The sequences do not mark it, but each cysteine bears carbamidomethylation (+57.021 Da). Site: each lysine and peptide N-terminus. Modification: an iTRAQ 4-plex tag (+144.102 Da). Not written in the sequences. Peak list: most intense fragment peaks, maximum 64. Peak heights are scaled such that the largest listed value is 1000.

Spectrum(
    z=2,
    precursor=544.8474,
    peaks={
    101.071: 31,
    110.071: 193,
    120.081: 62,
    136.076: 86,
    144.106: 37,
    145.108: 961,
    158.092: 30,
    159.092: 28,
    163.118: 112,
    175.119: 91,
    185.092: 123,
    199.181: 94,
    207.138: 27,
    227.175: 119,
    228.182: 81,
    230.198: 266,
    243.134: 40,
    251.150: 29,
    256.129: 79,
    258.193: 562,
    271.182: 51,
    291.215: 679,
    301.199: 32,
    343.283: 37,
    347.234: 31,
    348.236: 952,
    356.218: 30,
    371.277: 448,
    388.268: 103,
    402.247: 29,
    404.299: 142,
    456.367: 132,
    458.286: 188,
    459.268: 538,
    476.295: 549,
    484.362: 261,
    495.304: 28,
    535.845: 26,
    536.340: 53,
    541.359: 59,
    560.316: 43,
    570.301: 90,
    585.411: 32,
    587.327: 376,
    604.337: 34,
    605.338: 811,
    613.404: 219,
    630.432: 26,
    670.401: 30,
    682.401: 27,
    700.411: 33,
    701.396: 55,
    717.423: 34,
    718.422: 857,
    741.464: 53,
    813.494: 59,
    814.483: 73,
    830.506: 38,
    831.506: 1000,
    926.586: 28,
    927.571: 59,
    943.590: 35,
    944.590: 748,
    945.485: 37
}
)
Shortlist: {"ILLEQGK": "98%"}
Chemical formula: C44[13C]6H89N11[15N]2O13
Theoretical neutral mass: 1087.6845 Da
Share of listed intensity explained: 78%
Bonds covered: 6 of 6
Neutral mass: 1087.680 Da
Stretches of unproven order: none
Peaks accounted for: 831.506 y6, 145.108 intact tag, 348.236 y2, 718.422 y5, 605.338 y4, 291.215 y1, 258.193 b1, 476.295 y3, 459.268 y3-NH3, 371.277 b2, 587.327 y4-H2O, 230.198 a1, 484.362 b3, 613.404 b4, 458.286 y3-H2O, 456.367 a3, 227.175 int(LL), 199.181 int(LL-CO), 814.483 y6-NH3, 813.494 y6-H2O, 701.396 y5-NH3, 741.464 b5, 536.340 precursor-NH3++, 243.134 int(LE), 343.283 a2, 700.411 y5-H2O, 585.411 a4, 101.071 Imm-Q, 356.218 int(LLE), 535.845 precursor-H2O++

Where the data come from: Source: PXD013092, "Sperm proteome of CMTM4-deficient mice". The sample comes from Mus musculus. Recorded for this sample: material: sperm; itraq mix: Cmtm4 knockout and wild type. The peptides result from digestion with trypsin. Instrument = Q Exactive.